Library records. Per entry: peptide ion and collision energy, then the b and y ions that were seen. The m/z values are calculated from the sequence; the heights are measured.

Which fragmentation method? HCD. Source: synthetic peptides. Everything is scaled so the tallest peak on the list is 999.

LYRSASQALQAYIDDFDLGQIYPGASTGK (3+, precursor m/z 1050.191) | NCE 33
147.113 48 y1
204.134 61 y2
277.155 34 b2
305.182 68 y3
309.166 21 y7++
392.214 130 y4
433.256 28 b3
439.230 53 b8++
520.273 97 y6
559.801 51 b10++
595.320 76 b11++
617.325 999 y7
676.852 29 b12++
678.357 34 b6
780.389 416 y8
806.416 87 b7
842.397 20 y16++
877.453 144 b8
893.473 119 y9
990.537 164 b9
1021.531 50 y10
1078.553 140 y11
1118.595 109 b10
1189.632 167 b11
1191.637 75 y12
1306.664 52 y13
1352.696 66 b12
1465.780 41 b13
1580.807 32 b14
1683.786 30 y16
1695.834 34 b15

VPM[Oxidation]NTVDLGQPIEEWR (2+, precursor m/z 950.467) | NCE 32
175.119 102 y1
197.128 83 b2
344.164 55 b3
361.198 296 y2
458.207 55 b4
490.241 157 y3
559.254 145 b5
619.283 159 y4
658.323 33 b6
732.367 31 y5
773.350 70 b7
829.420 999 y6
852.406 21 y14++
886.434 45 b8
900.933 248 y15++
943.455 11 b9
957.479 143 y7
1014.500 801 y8
1071.514 44 b10
1127.584 521 y9
1242.611 739 y10
1341.680 407 y11
1442.727 181 y12
1539.736 51 b14
1556.770 260 y13
1703.806 61 y14

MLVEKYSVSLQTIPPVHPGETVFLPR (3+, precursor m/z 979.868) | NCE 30
175.119 47 y1
245.132 242 b2
272.172 47 y2
344.200 100 b3
431.245 154 y7++
473.243 64 b4
576.812 50 y10++
601.338 39 b5
639.842 13 b11++
674.872 55 y12++
690.366 40 b12++
723.399 999 y13++
732.440 41 y6
764.401 94 b6
851.433 40 b7
918.504 52 y8
950.502 47 b8
1015.557 434 y9
1037.534 49 b9
1150.618 48 b10
1152.616 91 y10
1251.684 19 y11
1348.737 106 y12
1379.724 18 b12
1445.790 434 y13
1492.808 44 b13

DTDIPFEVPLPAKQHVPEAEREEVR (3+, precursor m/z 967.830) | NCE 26
175.119 21 y1
217.082 32 b2
274.187 58 y2
332.109 604 b3
445.193 125 b4
542.246 19 b5
557.778 42 y9++
675.842 8 y11++
688.374 8 y5
803.918 8 y13++
818.357 38 b7
887.963 91 y15++
888.453 63 y7
917.425 61 b8
944.505 18 y16++
993.032 999 y17++
1042.566 211 y18++
1107.087 109 y19++
1114.549 11 y9
1180.621 85 y20++
1229.148 986 y21++
1314.651 20 b23++

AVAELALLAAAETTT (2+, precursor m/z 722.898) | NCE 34
120.066 514 y1
171.113 999 b2
221.113 554 y2
242.150 639 b3
322.161 172 y3
371.193 511 b4
484.277 290 b5
555.314 731 b6
668.398 628 b7
781.482 227 b8
852.519 165 b9

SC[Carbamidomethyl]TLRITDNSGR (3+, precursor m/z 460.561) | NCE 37
175.119 681 y1
232.140 89 y2
248.070 137 b2
319.172 112 y3
433.215 521 y4
459.741 67 y8++
516.283 344 y9++
548.242 172 y5
566.807 999 y10++
618.303 83 b5
646.822 171 y11++
649.290 198 y6
762.374 226 y7

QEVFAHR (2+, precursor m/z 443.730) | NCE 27
175.119 401 y1
258.108 228 b2
265.645 296 y4++
312.178 322 y2
315.180 205 y5++
357.177 38 b3
383.215 634 y3
530.283 999 y4
629.352 808 y5
712.341 33 b6
758.394 117 y6

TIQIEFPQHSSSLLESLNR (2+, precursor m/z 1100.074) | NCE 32
175.119 90 y1
215.139 181 b2
289.162 53 y2
343.198 727 b3
402.246 29 y3
456.282 180 b4
489.278 256 y4
585.324 194 b5
618.321 109 y5
621.826 117 y11++
731.405 95 y6
732.393 94 b6
734.381 310 y13++
734.875 251 b13++
807.915 276 y14++
844.489 57 y7
872.437 62 y15++
928.979 79 y16++
931.521 95 y8
993.008 87 y17++
1018.553 167 y9
1094.563 33 b9
1105.585 353 y10
1242.644 287 y11
1370.702 70 y12
1467.755 999 y13
1468.743 836 b13
1614.823 237 y14
1743.866 159 y15
1856.950 52 y16